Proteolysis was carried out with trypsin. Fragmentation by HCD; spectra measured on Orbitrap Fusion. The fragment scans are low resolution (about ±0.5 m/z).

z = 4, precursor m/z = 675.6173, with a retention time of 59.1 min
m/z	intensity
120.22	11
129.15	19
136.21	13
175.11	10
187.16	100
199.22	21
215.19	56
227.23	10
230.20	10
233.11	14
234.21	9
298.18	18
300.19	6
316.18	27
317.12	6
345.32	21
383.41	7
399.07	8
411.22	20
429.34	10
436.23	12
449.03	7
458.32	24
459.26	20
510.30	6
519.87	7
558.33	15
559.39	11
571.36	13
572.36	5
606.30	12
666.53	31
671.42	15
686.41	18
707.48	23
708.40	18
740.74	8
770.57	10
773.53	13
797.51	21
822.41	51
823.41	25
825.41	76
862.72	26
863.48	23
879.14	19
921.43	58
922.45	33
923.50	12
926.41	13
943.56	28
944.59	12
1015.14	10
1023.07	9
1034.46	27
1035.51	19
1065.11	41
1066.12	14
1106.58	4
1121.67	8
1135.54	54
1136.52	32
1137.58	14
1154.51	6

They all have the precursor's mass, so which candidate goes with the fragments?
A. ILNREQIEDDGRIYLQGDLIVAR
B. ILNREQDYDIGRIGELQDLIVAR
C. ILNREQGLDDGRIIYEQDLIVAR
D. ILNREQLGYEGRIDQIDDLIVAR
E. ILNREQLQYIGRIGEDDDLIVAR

ILNREQGLDDGRIIYEQDLIVAR (C).

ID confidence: 0.99
Peaks accounted for: 136.21 is imm. Y, 175.11 is y(1), 199.22 is a(2), 227.23 is b(2), 345.32 is y(3), 458.32 is y(4), 571.36 is y(5), 572.36 is y(5) M+1, 606.30 is b(11)(2+), 671.42 is precursor-H2O(4+), 686.41 is y(6), 773.53 is y(13)(2+), 797.51 is b(14)(2+) or y(7)-NH3, 825.41 is y(21)(3+), 879.14 is b(15)(2+), 943.56 is y(8), 944.59 is y(8) M+1, 1065.11 is b(18)(2+), 1106.58 is y(9), 1121.67 is b(19)(2+), 1154.51 is b(10)